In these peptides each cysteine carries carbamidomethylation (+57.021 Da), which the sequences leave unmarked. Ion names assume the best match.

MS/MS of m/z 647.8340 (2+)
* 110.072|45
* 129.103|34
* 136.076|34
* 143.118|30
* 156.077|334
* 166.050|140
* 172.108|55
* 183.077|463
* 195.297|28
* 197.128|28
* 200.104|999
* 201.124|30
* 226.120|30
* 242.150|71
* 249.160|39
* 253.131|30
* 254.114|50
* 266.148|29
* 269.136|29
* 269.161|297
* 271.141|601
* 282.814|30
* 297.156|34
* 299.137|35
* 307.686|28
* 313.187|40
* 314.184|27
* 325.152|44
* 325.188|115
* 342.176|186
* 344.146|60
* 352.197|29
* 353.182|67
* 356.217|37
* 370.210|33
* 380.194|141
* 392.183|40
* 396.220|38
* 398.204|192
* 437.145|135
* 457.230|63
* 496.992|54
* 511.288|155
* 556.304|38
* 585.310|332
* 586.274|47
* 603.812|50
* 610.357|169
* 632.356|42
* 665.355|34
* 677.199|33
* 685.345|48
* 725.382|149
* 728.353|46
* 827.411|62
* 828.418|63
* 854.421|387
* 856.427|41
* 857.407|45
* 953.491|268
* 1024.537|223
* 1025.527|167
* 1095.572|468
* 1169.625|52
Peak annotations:
H immonium 110.072
y1 156.077
a2 172.108
b2-NH3 183.077
b2 200.104
internal-AAV 242.150
b3-H2O 253.131
b3-NH3 254.114
y2 269.161
b3 271.141
a4 314.184
b4-NH3 325.152
b4 342.176
internal-VED 344.146
internal-LEL 356.217
internal-QAAV 370.210
y3-H2O 380.194
y3 398.204
internal-EDVL 457.230
y4 511.288
y11-NH3^2 603.812
y5 610.357
y6 725.382
y7 854.421
y8 953.491
y9 1024.537
y10 1095.572
Candidate: AQAAVEDVLELH (firm, 99%)
Modified residues: none | Molecular formula: C56H91N15O20 | Mass error: -2.3 ppm | Explained intensity: 72% | Bond coverage: 10 of 11 | Protein: Fc receptor-like protein 1 (FCRL1, Q96LA6) | Protein's organism: Homo sapiens

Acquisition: The sample was taken from Homo sapiens. Fragmentation was carried out by HCD.